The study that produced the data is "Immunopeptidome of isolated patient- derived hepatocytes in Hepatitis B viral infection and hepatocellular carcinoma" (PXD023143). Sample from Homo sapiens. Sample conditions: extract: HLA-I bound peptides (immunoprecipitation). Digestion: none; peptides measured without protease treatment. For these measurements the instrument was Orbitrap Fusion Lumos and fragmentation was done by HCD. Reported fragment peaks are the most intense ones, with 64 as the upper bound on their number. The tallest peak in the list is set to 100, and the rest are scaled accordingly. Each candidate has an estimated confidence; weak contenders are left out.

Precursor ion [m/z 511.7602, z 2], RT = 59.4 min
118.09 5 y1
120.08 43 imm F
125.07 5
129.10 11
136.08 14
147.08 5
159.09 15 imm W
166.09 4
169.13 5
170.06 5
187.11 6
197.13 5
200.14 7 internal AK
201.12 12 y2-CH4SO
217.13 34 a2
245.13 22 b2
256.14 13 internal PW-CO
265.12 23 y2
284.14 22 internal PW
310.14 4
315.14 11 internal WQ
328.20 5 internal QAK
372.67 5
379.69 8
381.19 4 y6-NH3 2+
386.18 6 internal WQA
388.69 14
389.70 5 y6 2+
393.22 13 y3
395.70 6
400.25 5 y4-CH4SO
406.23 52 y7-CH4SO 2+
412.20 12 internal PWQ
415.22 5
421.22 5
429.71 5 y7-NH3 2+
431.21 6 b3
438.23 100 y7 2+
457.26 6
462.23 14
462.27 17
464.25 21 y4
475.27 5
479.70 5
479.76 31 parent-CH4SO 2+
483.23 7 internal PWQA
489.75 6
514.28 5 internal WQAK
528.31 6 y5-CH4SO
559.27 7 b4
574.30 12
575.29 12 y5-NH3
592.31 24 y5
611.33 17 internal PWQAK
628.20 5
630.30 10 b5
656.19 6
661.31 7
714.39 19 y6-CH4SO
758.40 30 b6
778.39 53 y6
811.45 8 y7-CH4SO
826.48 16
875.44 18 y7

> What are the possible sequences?
* FPWQAKM[Oxidation]V - 99%

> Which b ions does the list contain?
b2, b3, b4, b5 and b6.

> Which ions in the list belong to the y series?
y1, y2, y3, y4, y5, y6 and y7.

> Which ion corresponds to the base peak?
Peak m/z 438.23 -> y7 2+: the last 7 residues (PWQAKMV), charge 2+.